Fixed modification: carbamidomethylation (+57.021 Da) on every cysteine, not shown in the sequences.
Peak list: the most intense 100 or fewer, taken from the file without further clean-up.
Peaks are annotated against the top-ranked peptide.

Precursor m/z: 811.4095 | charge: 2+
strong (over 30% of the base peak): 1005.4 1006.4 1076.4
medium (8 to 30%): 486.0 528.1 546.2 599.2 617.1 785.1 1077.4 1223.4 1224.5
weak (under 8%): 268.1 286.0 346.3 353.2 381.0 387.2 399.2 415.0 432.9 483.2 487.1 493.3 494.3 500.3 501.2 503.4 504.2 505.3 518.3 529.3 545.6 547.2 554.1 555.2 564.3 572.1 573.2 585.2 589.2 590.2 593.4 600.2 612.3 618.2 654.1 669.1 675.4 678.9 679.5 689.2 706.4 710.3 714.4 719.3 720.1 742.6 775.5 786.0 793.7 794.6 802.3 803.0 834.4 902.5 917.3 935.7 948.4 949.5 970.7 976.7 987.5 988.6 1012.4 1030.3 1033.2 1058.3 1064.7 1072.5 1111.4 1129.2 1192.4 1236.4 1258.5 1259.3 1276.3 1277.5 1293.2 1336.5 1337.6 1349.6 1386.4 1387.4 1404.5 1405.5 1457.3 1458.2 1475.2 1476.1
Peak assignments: 346.3 (y3 +QAK) | 493.3 (y4 +F) | 1005.4 (y9) | 1076.4 (y10 +A) | 1223.4 (y11 +F) | 719.3 (y13^2+ +TL) | 546.2 (b5) | 617.1 (b6 +A) | 1404.5 (b13) | 987.5 (y9-H2O) | 268.1 (b3-H2O) | 381.0 (b4-H2O) | 528.1 (b5-H2O) | 599.2 (b6-H2O) | 518.3 (a5) | 589.2 (a6) | 802.3 (precursor-H2O^2+) | 529.3 (b5-H2O iso1) | 600.2 (b6-H2O iso1) | 618.2 (b6 iso1) | 988.6 (y9-H2O iso1) | 1006.4 (y9 iso1) | 1077.4 (y10 iso1) | 1224.5 (y11 iso1) | 1405.5 (b13 iso1)
Matches:
- ALTLFAPNDDAFQAK 99%
Mods: none; Theoretical neutral mass: 1620.8148 Da; Mass error: -6.4 ppm; Bond coverage: 7 of 14; Protein match: OSJNBa0019K04.16 protein (Os04g0574200, A3AWL6); Neutral mass: 1620.804 Da

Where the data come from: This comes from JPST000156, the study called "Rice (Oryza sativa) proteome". The sample analysed here came from Oryza sativa. Sample conditions: material: undifferentiated cultured cells; extract: tryptic digest; fraction: IEF fraction 1. The proteins were cleaved with trypsin. Mass spectrometer used: LTQ Orbitrap. MS2 resolution: low (0.5 m/z tolerance).